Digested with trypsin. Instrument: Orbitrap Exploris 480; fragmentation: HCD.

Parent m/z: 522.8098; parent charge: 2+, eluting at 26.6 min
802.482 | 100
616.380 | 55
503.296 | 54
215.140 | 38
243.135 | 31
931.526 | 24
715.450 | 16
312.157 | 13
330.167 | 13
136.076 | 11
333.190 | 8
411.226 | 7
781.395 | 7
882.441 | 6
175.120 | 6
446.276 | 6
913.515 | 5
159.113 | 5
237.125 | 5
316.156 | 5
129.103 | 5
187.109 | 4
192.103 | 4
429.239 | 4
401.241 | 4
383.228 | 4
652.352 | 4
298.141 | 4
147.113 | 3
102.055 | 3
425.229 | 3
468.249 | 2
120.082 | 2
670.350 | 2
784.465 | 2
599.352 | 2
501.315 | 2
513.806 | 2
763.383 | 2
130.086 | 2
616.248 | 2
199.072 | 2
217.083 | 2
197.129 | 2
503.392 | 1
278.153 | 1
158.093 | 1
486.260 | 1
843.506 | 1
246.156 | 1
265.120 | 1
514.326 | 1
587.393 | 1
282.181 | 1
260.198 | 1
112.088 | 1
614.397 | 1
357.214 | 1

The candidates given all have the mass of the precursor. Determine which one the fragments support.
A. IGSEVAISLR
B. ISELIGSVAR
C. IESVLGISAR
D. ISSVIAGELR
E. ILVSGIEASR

Answer: C (IESVLGISAR).

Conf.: 99%
Fragment annotation: 175.12 [y1], 246.16 [y2], 333.19 [y3], 446.28 [y4], 503.30 [y5], 616.38 [y6], 715.45 [y7], 802.48 [y8], 931.53 [y9], 243.14 [b2], 330.17 [b3], 429.24 [b4], 158.09 [y1-NH3], 599.35 [y6-NH3], 784.47 [y8-H2O], 913.52 [y9-H2O], 312.16 [b3-H2O], 411.23 [b4-H2O], 215.14 [a2], 401.24 [a4], 513.81 [prec-H2O++], 159.11 [internal SV-CO], 187.11 [internal SV], 199.07 [internal ES-H2O], 217.08 [internal ES], 357.21 [internal SVLG], 102.06 [imm E], 112.09 [imm R-NH3]